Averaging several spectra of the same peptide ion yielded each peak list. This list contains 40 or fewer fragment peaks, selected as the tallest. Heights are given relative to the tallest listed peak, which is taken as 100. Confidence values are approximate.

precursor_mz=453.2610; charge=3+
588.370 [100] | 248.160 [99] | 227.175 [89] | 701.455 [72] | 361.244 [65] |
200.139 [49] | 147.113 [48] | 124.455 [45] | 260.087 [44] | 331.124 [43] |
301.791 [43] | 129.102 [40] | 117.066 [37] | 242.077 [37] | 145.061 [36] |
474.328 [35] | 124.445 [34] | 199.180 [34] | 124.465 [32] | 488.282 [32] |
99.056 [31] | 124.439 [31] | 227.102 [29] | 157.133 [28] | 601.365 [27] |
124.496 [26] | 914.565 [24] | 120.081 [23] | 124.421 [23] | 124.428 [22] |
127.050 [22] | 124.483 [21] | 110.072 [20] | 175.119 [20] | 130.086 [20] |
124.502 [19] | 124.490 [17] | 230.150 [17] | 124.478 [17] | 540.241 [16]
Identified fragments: 147.113 y1 +K, 248.160 y2 +T, 361.244 y3 +I, 474.328 y4 +I, 588.370 y5 +N, 701.455 y6 +I, 914.565 y9 +GGV, 145.061 b2 +GS, 260.087 b3 +D, 331.124 b4 +A, 129.102 y1-H2O, 130.086 y1-NH3, 230.150 y2-H2O, 127.050 b2-H2O, 242.077 b3-H2O, 540.241 b7-H2O, 117.066 a2, 199.180 II-CO internal, 227.175 II internal
Proposed sequence: GSDAIGGVINIITK
Certainty: confident, 99%
Other contenders: n/a
Modified residues: none | Monoisotopic mass: 1356.7613 Da | Share of listed intensity explained: 60% | Bonds covered: 10 of 13 | Order not fixed by the main ion series: G1-S2, G6-V8

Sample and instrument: The sample was prepared from Escherichia coli. Fragmentation was done with HCD.